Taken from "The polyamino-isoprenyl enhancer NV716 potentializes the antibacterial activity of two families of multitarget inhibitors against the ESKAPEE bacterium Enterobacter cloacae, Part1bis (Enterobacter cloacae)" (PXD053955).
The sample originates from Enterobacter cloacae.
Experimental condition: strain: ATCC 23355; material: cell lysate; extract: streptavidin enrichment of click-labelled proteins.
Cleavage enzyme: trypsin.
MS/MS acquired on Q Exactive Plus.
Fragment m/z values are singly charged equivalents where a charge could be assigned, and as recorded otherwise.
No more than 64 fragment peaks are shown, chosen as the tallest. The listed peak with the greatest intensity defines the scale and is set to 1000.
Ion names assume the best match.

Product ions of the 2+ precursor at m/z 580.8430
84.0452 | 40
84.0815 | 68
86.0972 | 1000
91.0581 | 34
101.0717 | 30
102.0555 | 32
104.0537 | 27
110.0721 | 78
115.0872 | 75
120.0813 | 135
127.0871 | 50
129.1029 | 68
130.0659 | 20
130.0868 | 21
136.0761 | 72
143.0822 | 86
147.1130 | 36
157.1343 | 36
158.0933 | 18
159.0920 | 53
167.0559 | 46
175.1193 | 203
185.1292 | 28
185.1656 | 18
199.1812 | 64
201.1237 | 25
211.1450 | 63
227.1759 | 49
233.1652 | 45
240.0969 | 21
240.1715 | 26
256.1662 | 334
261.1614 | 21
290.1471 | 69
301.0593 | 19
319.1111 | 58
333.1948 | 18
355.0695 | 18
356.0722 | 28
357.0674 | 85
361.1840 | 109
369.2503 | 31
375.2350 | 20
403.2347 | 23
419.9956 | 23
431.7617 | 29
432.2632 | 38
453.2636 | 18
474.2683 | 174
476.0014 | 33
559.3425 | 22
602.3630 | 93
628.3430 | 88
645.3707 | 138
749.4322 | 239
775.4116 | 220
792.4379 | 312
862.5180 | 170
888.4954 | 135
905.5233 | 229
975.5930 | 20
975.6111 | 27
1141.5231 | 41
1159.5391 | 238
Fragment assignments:
  86.0972 immonium L/I
  115.0872 a2
  120.0813 immonium F
  143.0822 b2
  157.1343 AI-CO internal
  158.0933 y1-NH3
  175.1193 y1
  185.1292 AI internal
  199.1812 IL-CO internal
  227.1759 IL internal
  233.1652 LF-CO internal
  256.1662 b3
  261.1614 LF internal
  290.1471 y2
  361.1840 y3
  369.2503 b4
  432.2632 LFK[Carbamyl] internal
  453.2636 y7^2+
  474.2683 y4
  628.3430 y5-NH3
  645.3707 y5
  775.4116 y6-NH3
  792.4379 y6
  888.4954 y7-NH3
  905.5233 y7
Candidate: AAILFK[Carbamyl]IADR [0.45]; or AALLFK[Carbamyl]IADR [0.45]
Precursor neutral mass: 1159.671 Da